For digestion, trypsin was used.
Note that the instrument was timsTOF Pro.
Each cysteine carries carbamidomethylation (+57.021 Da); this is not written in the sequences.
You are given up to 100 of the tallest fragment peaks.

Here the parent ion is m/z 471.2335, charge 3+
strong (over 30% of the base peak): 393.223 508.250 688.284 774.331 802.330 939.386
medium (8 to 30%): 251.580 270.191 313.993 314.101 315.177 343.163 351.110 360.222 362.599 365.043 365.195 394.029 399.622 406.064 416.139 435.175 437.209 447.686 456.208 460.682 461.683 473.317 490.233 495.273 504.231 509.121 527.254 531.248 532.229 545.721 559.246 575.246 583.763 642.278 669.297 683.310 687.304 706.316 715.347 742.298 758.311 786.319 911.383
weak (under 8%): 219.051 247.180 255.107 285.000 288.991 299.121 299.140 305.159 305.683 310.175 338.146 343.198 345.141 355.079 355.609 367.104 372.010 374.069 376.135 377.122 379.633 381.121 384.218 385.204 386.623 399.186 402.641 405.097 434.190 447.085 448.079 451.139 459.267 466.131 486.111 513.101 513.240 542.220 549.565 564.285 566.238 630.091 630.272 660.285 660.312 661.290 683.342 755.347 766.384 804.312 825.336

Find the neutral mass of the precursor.
In daltons, 1410.679, from (m/z − 1.00728) × 3.

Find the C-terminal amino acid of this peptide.
It is lysine (K).

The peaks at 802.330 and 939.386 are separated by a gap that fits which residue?
The peaks are 137.056 apart, matching histidine (H) with residue mass 137.059.

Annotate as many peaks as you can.
m/z 360.222: y3
m/z 305.683: y5(2+)
m/z 559.246: b5
m/z 688.284: b6
m/z 802.330: b7
m/z 939.386: b8
m/z 583.763: b10(2+)
m/z 343.198: y3-17
m/z 255.107: b2-17
m/z 542.220: b5-17
m/z 461.683: b8-17(2+)
m/z 575.246: b10-17(2+)
m/z 315.177: a3
m/z 531.248: a5
m/z 774.331: a7

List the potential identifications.
DRASEENHINVK, very likely

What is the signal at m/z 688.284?
Identity of m/z 688.284: b6 - the first 6 residues (DRASEE), charge 1+.

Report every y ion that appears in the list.
y3 and y5.

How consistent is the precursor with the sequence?
The m/z calculates to 471.2357, so the error is -4.6 ppm.

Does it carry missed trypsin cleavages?
Missed sites: 1, after R2.